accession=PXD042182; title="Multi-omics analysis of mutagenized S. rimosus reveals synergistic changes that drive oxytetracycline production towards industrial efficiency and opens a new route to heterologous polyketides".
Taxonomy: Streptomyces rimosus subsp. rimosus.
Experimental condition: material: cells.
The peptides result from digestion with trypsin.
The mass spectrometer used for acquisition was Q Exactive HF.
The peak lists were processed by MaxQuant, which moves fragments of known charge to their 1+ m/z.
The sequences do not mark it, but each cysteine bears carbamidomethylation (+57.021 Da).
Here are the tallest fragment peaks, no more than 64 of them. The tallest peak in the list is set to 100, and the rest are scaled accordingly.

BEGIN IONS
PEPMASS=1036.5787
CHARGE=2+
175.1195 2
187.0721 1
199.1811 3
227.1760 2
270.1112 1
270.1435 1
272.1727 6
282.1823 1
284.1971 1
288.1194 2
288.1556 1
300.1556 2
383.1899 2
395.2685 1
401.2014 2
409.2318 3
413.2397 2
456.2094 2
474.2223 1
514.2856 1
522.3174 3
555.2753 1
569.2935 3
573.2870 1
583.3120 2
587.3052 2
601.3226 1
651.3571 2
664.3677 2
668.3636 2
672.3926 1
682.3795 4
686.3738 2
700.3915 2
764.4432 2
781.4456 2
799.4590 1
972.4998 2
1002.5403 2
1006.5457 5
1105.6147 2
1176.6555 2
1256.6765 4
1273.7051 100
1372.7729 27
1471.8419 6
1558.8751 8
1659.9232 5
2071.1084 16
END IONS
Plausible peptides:
1) LLGETSVVPAVNQIELHPR (0.99)
Formula: C92H154N26O28
Calculated monoisotopic mass: 2071.1426 Da
Bond coverage: 16 of 18
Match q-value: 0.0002
Protein's organism: Streptomyces rimosus
Neutral mass: 2071.143 Da
Annotated peaks: 175.1195 -> y1; 187.0721 -> int. GE; 199.1811 -> a2; 227.1760 -> b2; 270.1112 -> int. GET-H2O; 270.1435 -> int. TSV-H2O; 272.1727 -> y2; 284.1971 -> b3; 288.1194 -> int. GET; 288.1556 -> int. TSV; 300.1556 -> int. LGE; 401.2014 -> int. LGET; 409.2318 -> y3; 413.2397 -> b4; 514.2856 -> b5; 522.3174 -> y4; 583.3120 -> b6-H2O; 601.3226 -> b6; 651.3571 -> y5; 672.3926 -> a7; 682.3795 -> b7-H2O; 700.3915 -> b7; 764.4432 -> y6; 781.4456 -> b8-H2O; 799.4590 -> b8; 1006.5457 -> y8; 1105.6147 -> y9; 1176.6555 -> y10; 1256.6765 -> y11-NH3; 1273.7051 -> y11; 1372.7729 -> y12; 1471.8419 -> y13; 1558.8751 -> y14; 1659.9232 -> y15